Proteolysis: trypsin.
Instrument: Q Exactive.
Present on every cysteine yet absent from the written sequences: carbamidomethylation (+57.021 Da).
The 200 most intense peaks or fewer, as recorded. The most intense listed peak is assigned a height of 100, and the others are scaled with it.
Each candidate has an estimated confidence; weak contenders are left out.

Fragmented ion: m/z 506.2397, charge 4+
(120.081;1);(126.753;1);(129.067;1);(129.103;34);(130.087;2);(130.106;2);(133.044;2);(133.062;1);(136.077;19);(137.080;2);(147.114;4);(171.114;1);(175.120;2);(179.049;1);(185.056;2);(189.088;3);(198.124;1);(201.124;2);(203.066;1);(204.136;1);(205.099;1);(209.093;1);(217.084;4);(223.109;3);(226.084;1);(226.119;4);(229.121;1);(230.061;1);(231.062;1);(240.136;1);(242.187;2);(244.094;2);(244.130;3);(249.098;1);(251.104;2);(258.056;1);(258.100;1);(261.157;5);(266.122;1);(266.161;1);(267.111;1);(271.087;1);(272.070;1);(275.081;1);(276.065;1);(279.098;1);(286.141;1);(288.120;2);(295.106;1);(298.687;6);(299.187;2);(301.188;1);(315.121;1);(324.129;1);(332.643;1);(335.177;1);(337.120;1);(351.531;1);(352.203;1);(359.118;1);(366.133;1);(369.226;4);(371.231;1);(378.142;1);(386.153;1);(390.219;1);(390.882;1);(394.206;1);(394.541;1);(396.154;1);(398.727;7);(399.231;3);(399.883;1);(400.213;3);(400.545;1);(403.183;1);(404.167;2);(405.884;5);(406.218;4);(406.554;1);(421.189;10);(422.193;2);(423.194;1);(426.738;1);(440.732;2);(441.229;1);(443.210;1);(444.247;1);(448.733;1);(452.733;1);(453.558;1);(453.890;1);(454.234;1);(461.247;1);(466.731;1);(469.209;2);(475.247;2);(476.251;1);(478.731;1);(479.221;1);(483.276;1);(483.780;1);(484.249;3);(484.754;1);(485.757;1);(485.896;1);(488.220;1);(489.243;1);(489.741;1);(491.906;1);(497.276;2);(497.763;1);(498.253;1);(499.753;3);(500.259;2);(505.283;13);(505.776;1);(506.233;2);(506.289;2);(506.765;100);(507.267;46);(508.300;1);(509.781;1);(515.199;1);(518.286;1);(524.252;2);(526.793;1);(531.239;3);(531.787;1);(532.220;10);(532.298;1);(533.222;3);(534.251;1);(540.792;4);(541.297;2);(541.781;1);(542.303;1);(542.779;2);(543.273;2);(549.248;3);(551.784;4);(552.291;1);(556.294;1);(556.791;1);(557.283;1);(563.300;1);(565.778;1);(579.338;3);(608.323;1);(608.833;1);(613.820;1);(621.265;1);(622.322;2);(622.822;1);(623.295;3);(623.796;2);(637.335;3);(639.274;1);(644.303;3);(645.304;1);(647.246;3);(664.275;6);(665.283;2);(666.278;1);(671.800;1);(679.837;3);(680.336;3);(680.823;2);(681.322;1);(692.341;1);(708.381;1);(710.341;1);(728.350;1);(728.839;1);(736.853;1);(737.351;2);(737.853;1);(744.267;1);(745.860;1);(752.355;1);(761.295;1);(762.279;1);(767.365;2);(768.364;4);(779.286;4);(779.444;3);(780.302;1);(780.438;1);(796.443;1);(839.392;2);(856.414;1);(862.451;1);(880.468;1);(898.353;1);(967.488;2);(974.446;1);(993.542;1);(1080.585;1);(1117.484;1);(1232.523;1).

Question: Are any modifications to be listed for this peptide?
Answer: No, nothing to report.

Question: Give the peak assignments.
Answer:
147.114  y1
261.157  y2
421.189  y3
549.248  y4
664.275  y5
332.643  y5^2
515.199  y8^2
242.187  b2
371.231  b3
637.335  b5
440.732  b7^2
993.542  b8
497.276  b8^2
1080.585  b9
540.792  b9^2
622.322  b10^2
679.837  b11^2
453.558  b11^3
737.351  b12^2
491.906  b12^3
129.103  y1-H2O
130.087  y1-NH3
244.130  y2-NH3
404.167  y3-NH3
531.239  y4-H2O
532.220  y4-NH3
647.246  y5-NH3
324.129  y5-NH3^2
761.295  y6-H2O
762.279  y6-NH3
862.451  b7-H2O
531.787  b9-H2O^2
728.350  b12-H2O^2
728.839  b12-NH3^2
366.133  SYD internal
378.142  EEH-H2O internal
396.154  EEH internal
444.247  KDLS internal
524.252  KEEH internal
133.044  C(cam) immonium
136.077  Y immonium
130.106  y1-H2O iso1
137.080  Y immonium iso1
422.193  y3 iso1
423.194  y3 iso2
453.890  b11^3 iso1
533.222  y4-NH3 iso1
541.297  b9^2 iso1
622.822  b10^2 iso1
665.283  y5 iso1
680.336  b11^2 iso1
737.853  b12^2 iso1

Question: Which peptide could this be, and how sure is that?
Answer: IKEEHKDLSYDDQCNK (0.99)

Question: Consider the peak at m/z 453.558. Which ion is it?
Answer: m/z 453.558 is assigned as b11^3, that is, the first 11 residues (IKEEHKDLSYD), charge 3+.

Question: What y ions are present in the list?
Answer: y1, y2, y3, y4, y5 and y8.

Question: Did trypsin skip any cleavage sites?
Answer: n = 2; after K2 and K6.